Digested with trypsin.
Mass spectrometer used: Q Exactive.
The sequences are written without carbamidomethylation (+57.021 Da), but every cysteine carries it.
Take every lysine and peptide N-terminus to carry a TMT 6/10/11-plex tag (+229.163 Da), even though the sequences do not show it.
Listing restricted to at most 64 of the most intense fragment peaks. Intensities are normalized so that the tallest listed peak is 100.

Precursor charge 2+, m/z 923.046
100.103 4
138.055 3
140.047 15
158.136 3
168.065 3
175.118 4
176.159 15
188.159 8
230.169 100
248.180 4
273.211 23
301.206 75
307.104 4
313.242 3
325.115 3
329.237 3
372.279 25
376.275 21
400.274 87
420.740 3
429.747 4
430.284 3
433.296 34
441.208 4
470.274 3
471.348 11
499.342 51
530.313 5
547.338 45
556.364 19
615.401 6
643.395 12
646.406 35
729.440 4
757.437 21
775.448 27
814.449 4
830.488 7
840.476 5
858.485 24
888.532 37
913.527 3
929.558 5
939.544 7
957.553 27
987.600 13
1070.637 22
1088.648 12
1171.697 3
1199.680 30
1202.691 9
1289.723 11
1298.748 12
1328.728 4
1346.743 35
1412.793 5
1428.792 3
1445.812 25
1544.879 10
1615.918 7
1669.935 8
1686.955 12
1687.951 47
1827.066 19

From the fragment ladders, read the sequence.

A precursor at m/z 923.046 with charge 2+ means a neutral mass of 1844.077 Da.

y ions in order from the C-terminus, measured from water plus a proton (19.018):
y1 376.275: +357.257 = K(+229.16)
y2 433.296: +57.021 = G
y3 547.338: +114.042 = N
y4 646.406: +99.068 = V
y5 775.448: +129.042 = E
y6 888.532: +113.084 = L/I
y7 987.600: +99.068 = V
y8 1088.648: +101.048 = T
y9 1202.691: +114.043 = N
y10 1289.723: +87.032 = S
y11 1346.743: +57.020 = G
y12 1445.812: +99.069 = V
y13 1544.879: +99.067 = V
From the end of the y ladder to the whole peptide (MH+): 300.21 = A with the terminal +229.16

From the N-terminus, the b series, with one proton (1.007) as its origin:
b1 301.206: +300.199 = A with the terminal +229.16
b2 400.274: +99.068 = V
b3 499.342: +99.068 = V
b4 556.364: +57.022 = G
b5 643.395: +87.031 = S
b6 757.437: +114.042 = N
b7 858.485: +101.048 = T
b8 957.553: +99.068 = V
b9 1070.637: +113.084 = L/I
b10 1199.680: +129.043 = E
b11 1298.748: +99.068 = V
b12 1412.793: +114.045 = N
Remaining mass between the last b ion and MH+ - H2O: 414.28 = a gap, perhaps G + K(+229.16)

For the matched peptide, AVVGSNTVLEVNGK, the calculated mass is 1844.077 Da. The masses do not tell L from I, so that choice is not read from the ladders.

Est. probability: 99%
Peak identities:
y1 376.275
y2 433.296
y3 547.338
y4 646.406
y5 775.448
y6 888.532
y7 987.600
y8 1088.648
y9 1202.691
y10 1289.723
y11 1346.743
y12 1445.812
y13 1544.879
b1 301.206
b2 400.274
b3 499.342
b4 556.364
b5 643.395
b6 757.437
b7 858.485
b8 957.553
b9 1070.637
b10 1199.680
b11 1298.748
b12 1412.793
y3-NH3 530.313
y11-H2O 1328.728
y12-NH3 1428.792
b7-H2O 840.476
b8-H2O 939.544
a1 273.211
a2 372.279
a3 471.348
a5 615.401
a6 729.440
a7 830.488
a8 929.558
cleaved tag 230.169